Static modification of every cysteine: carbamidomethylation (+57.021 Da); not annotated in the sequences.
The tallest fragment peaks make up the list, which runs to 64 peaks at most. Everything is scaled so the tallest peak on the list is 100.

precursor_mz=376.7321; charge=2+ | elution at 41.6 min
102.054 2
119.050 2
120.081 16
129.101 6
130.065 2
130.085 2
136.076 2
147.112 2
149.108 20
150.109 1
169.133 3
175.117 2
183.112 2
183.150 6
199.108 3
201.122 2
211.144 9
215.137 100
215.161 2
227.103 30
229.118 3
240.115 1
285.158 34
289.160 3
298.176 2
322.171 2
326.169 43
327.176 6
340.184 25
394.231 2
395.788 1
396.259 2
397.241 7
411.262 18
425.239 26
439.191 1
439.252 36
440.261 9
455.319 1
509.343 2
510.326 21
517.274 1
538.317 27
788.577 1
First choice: LPEVVPV
Reliability: probable, 95%
PTMs: none
Elemental formula: C36H61N7O10
Calculated monoisotopic mass: 751.4480 Da
Intensity explained: 68%
Bonds covered: 4 of 6
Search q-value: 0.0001
Protein match: ATP sulfurylase 1, chloroplastic (APS1, Q9LIK9)
Position in protein: 457-463
Species: Arabidopsis thaliana
Residues whose order the peaks leave open: L1-P2, P6-V7
Identified fragments: 215.137 (y2) | 326.169 (internal PEV) | 439.252 (b4) | 227.103 (internal PE) | 538.317 (b5) | 425.239 (internal PEVV) | 340.184 (b3) | 510.326 (a5) | 211.144 (b2) | 183.150 (a2) | 229.118 (internal EV) | 322.171 (b3-H2O) | 102.054 (E immonium) | 201.122 (internal EV-CO)

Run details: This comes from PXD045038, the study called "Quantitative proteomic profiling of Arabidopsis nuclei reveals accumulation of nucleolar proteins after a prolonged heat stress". The specimen is from Arabidopsis thaliana. Sample conditions: strain: Col-0; material: seedling nuclei; time: 15-day-old seedlings; medium: MS medium with 1% sucrose; extract: nuclear protein extract. The sample was digested using trypsin. The measurements were made on Q Exactive Plus.